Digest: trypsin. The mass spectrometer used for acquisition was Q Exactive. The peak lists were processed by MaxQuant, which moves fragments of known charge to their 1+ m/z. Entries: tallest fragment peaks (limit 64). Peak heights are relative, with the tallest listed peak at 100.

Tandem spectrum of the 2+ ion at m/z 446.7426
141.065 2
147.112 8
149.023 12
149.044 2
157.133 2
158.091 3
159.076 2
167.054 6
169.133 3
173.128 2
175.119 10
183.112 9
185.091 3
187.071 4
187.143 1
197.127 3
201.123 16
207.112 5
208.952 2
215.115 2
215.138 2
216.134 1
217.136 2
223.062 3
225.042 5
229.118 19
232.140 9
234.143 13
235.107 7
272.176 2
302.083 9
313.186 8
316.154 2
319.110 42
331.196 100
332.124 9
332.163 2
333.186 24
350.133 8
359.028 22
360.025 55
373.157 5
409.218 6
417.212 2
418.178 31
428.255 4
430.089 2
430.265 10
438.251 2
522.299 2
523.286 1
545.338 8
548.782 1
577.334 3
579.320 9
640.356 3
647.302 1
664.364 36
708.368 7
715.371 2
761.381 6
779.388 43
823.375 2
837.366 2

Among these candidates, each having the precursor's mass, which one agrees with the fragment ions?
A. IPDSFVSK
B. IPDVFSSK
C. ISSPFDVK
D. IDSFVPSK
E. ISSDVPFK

It's D: IDSFVPSK.

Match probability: 0.99
Ions assigned:
147.11,y1 +K
234.14,y2 +S
331.20,y3 +P
430.27,y4 +V
577.33,y5 +F
664.36,y6 +S
779.39,y7 +D
229.12,b2 +ID
316.15,b3 +S
216.13,y2-H2O
313.19,y3-H2O
761.38,y7-H2O
201.12,a2
169.13,int. VP-CO
185.09,int. PS
197.13,int. VP
207.11,int. SF-CO
235.11,int. SF
332.12,int. DSF-H2O
350.13,int. DSF